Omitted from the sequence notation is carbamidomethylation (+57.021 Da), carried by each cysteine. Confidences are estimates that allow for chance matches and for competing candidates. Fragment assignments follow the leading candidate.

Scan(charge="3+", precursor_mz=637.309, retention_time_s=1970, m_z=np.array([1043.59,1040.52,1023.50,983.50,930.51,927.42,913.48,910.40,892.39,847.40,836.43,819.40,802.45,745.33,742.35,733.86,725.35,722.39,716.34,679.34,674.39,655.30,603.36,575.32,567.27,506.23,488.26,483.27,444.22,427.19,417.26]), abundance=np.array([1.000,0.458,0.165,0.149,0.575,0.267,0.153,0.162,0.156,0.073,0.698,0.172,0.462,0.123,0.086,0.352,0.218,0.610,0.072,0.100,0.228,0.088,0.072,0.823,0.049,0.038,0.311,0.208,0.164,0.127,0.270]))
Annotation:
575.32: y7+
722.39: y8+
836.43: y9+
983.50: y10+
1040.52: y11+
733.86: y16++
444.22: b4+
655.30: b7+
742.35: b8+
927.42: b10+
819.40: y9-NH3+
1023.50: y11-NH3+
725.35: y16-NH3++
910.40: b10-NH3+
427.19: int PGGSQ
Peptide call: LENSPGGSQGFNFSAGAAAK
Confidence in the match: fairly high, 90%
Monoisotopic mass: 1908.8966 Da
Explained intensity: 54%
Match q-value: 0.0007
Stretches of unproven order: L1-S4, P5-G7, S14-K20
Looks chimeric with: TQLQQADSLLR (2+, m/z 636.85): y6+ 674.39, y7+ 802.45, y8+ 930.51, y9+ 1043.59

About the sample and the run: organism=Arabidopsis thaliana. Conditions of this sample: strain: Col-0; time: 2.5 weeks growth; medium: soil, 16 hour photoperiod. Proteolytic enzyme: trypsin. Spectrometer: Q Exactive.